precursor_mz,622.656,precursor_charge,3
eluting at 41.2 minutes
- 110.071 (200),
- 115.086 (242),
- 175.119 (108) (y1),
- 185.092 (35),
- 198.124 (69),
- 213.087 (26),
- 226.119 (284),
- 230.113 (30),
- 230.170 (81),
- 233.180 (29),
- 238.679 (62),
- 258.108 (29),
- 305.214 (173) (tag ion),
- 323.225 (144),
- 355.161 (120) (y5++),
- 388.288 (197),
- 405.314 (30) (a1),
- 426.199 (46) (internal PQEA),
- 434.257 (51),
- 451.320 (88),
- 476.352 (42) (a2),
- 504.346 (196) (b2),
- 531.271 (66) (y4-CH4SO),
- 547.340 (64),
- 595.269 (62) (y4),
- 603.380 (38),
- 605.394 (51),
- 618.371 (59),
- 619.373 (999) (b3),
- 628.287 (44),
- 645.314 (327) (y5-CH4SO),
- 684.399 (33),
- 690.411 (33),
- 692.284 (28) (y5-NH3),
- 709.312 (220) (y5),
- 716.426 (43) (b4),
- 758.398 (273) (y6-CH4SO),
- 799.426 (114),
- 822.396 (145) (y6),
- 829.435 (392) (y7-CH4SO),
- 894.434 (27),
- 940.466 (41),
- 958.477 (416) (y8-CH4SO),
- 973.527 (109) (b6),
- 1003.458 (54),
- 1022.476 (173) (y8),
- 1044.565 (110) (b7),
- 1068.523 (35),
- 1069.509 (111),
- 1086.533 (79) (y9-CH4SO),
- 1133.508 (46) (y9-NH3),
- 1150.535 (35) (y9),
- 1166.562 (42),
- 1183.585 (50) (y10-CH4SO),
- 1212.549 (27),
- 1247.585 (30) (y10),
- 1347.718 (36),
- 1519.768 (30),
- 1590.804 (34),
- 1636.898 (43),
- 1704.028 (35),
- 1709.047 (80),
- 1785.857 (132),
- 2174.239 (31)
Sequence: K(tmtpro)ADPQEAINC(cam)LM(ox)R (98%)
Elemental formula: C71[13C]7H133N21[15N]2O25S2 | Bond coverage: 9 of 12 | From protein: Alpha-soluble NSF attachment protein (Napa, P54921) | Taxon: Rattus norvegicus | Order taken from the database: K1-A2, C10-M12

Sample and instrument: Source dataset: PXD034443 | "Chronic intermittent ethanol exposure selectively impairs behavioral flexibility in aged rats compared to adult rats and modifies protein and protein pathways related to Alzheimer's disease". Source organism: Rattus norvegicus. The sample was digested using trypsin. The mass spectrometer used for acquisition was Q Exactive HF.